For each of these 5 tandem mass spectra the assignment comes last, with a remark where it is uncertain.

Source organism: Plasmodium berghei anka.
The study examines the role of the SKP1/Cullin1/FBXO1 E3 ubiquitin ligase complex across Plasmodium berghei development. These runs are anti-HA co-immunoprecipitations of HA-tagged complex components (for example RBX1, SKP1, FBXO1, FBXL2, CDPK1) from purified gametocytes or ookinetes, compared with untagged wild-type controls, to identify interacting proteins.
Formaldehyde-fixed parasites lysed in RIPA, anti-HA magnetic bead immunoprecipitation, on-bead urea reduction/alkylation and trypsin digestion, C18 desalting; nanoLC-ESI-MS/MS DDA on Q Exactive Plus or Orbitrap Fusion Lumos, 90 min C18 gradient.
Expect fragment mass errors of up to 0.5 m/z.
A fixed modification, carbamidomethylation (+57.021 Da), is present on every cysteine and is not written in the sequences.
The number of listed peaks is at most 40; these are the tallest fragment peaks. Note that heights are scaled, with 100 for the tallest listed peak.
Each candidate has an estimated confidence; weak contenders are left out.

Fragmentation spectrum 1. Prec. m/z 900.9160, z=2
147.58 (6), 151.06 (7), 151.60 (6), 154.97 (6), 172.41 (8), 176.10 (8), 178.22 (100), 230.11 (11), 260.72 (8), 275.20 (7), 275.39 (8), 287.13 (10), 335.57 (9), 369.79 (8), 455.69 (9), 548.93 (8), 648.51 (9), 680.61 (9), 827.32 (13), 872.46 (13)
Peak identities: no assignments
Best match: none found

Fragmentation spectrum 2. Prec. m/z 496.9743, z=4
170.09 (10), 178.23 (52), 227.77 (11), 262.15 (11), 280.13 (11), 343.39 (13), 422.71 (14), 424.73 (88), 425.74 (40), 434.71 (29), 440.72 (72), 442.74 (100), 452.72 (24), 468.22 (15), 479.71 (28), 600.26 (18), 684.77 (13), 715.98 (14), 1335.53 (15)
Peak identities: no assignments
Best match: no reliable match

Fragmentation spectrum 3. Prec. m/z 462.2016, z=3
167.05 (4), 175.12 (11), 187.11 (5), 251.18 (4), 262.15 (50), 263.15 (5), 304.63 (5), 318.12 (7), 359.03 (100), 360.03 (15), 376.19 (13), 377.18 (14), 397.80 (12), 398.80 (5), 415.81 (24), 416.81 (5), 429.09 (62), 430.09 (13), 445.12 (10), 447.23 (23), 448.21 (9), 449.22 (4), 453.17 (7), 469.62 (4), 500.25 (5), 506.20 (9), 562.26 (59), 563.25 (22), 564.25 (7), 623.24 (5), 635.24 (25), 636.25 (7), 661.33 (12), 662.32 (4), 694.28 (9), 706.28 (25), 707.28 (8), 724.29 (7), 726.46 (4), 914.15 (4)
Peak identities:
175.12 → y1+
262.15 → y2+
429.09 → y3+
562.26 → b9++
445.12 → y4-H3PO4+
453.17 → b4-H2O+
430.09 → y3+ M+1
Best match: VQ(deam)IQ(deam)EEINS(ph)SR
Match confidence: uncertain
Alternative assignments: VQ(deam)IQEEIN(deam)S(ph)SR (outside chance); VQ(deam)IQEEINS(ph)SR selected as M+1 (outside chance); VQIQ(deam)EEIN(deam)S(ph)SR (outside chance)

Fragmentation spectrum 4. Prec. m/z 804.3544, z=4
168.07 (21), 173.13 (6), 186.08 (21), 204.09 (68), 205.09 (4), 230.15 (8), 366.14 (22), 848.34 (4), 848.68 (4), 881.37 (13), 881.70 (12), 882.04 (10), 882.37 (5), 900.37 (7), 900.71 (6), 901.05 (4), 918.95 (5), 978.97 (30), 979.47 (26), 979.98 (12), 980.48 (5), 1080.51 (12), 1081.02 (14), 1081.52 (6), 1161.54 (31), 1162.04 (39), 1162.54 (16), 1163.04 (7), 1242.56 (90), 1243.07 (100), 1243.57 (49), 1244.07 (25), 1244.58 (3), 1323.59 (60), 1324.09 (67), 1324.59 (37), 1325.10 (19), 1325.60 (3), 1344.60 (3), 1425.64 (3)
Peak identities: no assignments
Best match: no reliable match

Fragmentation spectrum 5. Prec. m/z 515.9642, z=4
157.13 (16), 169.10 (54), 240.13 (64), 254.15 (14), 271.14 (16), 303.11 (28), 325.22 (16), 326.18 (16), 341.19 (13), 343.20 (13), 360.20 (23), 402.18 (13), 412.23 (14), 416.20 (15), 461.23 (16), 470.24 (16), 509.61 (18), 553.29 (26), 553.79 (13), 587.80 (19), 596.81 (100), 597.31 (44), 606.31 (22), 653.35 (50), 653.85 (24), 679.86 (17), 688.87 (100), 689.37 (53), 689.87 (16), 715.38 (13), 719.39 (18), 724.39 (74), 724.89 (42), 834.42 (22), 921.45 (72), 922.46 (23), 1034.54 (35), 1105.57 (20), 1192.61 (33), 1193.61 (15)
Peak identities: no assignments
Best match: unassigned